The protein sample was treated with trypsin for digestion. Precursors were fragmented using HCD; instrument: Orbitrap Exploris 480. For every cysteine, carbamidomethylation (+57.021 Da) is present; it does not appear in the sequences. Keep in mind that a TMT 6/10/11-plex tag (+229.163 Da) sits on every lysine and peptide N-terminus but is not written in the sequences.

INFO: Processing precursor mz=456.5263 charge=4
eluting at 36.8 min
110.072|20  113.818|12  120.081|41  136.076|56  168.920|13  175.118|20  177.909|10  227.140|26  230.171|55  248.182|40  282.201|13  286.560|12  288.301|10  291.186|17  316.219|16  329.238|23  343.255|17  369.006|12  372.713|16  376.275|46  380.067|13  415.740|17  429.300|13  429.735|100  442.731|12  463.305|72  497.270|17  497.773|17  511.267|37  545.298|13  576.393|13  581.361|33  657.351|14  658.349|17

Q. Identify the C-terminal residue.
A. It is lysine (K).

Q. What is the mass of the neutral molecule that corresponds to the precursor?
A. Computed: 1822.076 Da. Method: (m/z − 1.00728) × 4.

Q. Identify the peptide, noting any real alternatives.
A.
1. ITHYNYLILSK, probability 99%

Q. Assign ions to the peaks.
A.
- 376.275: y1
- 463.305: y2
- 576.393: y3
- 343.255: b1
- 581.361: b3
- 291.186: b3^2
- 372.713: b4^2
- 429.735: b5^2
- 511.267: b6^2
- 110.072: H immonium
- 136.076: Y immonium
- 230.171: cleaved tag

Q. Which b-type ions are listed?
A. b1, b3, b4, b5 and b6.

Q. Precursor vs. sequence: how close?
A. That is an error of +0.1 ppm, since the calculated m/z is 456.5262.

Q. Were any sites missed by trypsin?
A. No site was missed.

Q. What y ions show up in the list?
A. y1, y2 and y3.